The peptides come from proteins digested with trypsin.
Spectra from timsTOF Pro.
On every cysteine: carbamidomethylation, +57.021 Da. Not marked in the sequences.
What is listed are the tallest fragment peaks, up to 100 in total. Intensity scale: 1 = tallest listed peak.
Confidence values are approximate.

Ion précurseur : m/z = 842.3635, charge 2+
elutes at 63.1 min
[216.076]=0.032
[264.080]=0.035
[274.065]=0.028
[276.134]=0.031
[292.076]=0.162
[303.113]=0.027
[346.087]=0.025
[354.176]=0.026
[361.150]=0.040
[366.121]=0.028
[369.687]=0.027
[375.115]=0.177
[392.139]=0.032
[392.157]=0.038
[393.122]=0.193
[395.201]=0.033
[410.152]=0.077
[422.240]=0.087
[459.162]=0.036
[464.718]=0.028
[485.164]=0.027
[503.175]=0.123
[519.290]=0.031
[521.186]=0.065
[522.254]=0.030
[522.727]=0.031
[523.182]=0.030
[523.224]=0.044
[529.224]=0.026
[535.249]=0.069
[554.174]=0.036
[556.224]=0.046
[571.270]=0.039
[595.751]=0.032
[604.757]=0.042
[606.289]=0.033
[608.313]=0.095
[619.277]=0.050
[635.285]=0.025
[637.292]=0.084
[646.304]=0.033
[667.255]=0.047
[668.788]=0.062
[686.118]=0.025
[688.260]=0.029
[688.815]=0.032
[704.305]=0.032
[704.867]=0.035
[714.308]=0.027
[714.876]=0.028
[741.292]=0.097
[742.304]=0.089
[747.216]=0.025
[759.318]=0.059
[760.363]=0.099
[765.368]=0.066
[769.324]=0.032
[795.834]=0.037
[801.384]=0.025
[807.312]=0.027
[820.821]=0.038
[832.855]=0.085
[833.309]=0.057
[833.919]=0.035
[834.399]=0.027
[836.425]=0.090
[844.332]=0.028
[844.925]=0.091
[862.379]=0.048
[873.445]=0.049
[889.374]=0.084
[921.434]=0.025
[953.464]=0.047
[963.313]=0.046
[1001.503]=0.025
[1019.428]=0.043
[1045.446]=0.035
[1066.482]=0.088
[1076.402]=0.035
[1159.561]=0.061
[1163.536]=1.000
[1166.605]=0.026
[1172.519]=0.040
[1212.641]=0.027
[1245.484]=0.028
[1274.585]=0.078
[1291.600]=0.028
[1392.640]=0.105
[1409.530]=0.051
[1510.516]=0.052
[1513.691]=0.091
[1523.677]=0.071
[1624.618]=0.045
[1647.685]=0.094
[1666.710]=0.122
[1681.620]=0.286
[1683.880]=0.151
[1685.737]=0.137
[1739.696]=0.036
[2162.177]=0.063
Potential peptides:
1) CMTQPDDDLWFQK - confident
Mods: only the fixed ones
Monoisotopic mass: 1682.7069 Da
Precursor error: +3.3 ppm
Share of listed intensity explained: 44%
Cleavages seen: 10 of 12
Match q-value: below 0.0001
Order not shown by the fragments: Q12-K13
Interpreted peaks:
  264.080 a2
  274.065 b2-H2O
  276.134 internal FQ
  292.076 b2
  346.087 internal DDD
  361.150 internal MTQ
  375.115 b3-H2O
  393.122 b3
  422.240 y3
  503.175 b4-H2O
  521.186 b4
  556.224 internal PDDDL
  608.313 y4
  637.292 y10-H2O^2+
  646.304 y10^2+
  742.304 internal PDDDLW
  836.425 y6
  963.313 b8
  1066.482 y8
  1076.402 b9
  1163.536 y9
  1274.585 y10-NH3
  1291.600 y10
  1392.640 y11
  1409.530 b11
  1523.677 y12